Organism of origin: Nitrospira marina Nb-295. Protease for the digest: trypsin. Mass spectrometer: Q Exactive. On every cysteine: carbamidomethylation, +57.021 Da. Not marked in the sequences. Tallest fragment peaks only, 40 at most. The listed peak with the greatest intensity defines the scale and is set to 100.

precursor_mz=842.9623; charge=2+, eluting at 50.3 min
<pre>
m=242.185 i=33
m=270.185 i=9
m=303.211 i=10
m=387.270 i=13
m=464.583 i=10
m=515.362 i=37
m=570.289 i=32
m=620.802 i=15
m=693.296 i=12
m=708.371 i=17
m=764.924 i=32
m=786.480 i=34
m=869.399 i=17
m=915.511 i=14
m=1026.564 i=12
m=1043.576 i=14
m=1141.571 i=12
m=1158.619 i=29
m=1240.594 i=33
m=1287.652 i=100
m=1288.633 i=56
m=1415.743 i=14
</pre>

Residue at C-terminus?
Lysine, K.

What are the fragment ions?
y2 at 303.211; y4 at 515.362; y7 at 786.480; y8 at 915.511; y9 at 1043.576; y10 at 1158.619; y11 at 1287.652; y12 at 1415.743; y12²⁺ at 708.371; y13²⁺ at 764.924; b3 at 270.185; y9-NH3 at 1026.564; y10-NH3 at 1141.571; a3 at 242.185

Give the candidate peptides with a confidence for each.
GVLKEDQEGVDVLRK [confident]